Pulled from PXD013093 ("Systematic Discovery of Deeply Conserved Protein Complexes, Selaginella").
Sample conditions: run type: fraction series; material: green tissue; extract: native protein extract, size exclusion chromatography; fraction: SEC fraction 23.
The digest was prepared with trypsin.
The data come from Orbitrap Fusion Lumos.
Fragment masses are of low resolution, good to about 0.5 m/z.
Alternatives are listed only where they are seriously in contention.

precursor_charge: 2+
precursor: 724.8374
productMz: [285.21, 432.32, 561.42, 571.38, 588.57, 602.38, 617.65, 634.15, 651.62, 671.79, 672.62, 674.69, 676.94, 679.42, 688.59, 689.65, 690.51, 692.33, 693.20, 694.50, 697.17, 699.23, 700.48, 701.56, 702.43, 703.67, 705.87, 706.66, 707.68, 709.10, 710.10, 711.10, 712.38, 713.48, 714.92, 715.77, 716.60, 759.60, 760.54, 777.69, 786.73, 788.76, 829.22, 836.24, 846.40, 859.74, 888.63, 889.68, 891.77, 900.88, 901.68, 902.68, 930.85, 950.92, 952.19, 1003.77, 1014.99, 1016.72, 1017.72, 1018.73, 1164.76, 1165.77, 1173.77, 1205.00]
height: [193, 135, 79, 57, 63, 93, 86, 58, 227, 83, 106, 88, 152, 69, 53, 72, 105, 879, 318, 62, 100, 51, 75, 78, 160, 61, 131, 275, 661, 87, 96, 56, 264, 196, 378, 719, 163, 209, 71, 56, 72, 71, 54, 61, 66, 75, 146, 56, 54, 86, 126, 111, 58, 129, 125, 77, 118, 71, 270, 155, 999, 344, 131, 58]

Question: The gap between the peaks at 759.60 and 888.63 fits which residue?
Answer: The peaks are 129.03 apart, matching glutamate (E) with residue mass 129.04.

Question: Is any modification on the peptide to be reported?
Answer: Nope.

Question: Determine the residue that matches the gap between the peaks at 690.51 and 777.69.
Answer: The separation is 87.18, consistent with serine (S) at residue mass 87.03.

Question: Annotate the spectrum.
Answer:
y10	1164.76
precursor-H2O^2	715.77
y10 M+1	1165.77
y9	1017.72
y11^2	651.62
y7	759.60
b2	285.21
y9 M+1	1018.73
y8	888.63
b3	432.32
b10	1173.77
y6	672.62
b5	690.51
b4	561.42
b8	1003.77
y7 M+1	760.54
b6	777.69
y8 M+1	889.68

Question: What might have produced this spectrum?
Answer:
  FHFEESPEAVEK - 99%